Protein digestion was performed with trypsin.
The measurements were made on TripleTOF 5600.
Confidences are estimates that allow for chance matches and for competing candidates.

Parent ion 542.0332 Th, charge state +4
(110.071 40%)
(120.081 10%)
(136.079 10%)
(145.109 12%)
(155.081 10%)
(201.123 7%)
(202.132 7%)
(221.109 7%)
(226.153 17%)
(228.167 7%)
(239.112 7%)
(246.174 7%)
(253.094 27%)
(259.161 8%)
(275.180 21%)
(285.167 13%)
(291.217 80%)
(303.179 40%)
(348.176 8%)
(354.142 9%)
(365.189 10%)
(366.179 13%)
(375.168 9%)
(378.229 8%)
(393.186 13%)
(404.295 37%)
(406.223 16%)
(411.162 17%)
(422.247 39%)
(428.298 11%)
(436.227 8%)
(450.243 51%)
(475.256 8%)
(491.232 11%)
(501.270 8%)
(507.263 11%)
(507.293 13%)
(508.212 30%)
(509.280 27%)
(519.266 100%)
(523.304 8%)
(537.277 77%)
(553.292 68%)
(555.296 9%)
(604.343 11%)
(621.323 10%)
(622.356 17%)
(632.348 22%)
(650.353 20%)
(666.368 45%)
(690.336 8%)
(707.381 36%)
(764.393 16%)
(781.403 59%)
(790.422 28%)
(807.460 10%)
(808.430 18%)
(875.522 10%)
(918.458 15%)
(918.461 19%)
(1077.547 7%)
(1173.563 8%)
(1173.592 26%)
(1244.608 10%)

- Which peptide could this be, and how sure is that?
  [+144.1021]-GTFSLGTLAPGTHDIC[+45.9877]IK[+144.1021] (99%)

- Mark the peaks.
  519.27 (b4-H2O) | 291.22 (y1) | 537.28 (b4) | 553.29 (y3) | 781.40 (y5) | 450.24 (b3) | 666.37 (y4) | 110.07 (imm H) | 303.18 (b2) | 422.25 (a3) | 404.30 (y2) | 707.38 (b6) | 508.21 (PGTHD internal) | 790.42 (b7-H2O) | 253.09 (HD internal) | 509.28 (a4) | 1173.59 (y9) | 632.35 (b5-H2O) | 275.18 (a2) | 650.35 (b5) | 918.46 (y6) | 808.43 (b7) | 411.16 (GTHD internal) | 764.39 (y5-NH3) | 393.19 (PGTH internal) | 285.17 (b2-H2O) | 145.11 (tag ion) | 120.08 (imm F) | 155.08 (PG internal) | 1244.61 (y10) | 354.14 (THD internal) | 202.13 (b1) | 239.11 (TH internal) | 201.12 (SL internal)

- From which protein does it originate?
  DUF4399 domain-containing protein (DN052_13225, A0A2W1K1D1), residues 106 to 123.

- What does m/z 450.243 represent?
  That peak, m/z 450.243, is b3: the first 3 residues (GTF), charge 1+.

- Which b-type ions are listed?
  b1, b2, b3, b4, b5, b6 and b7.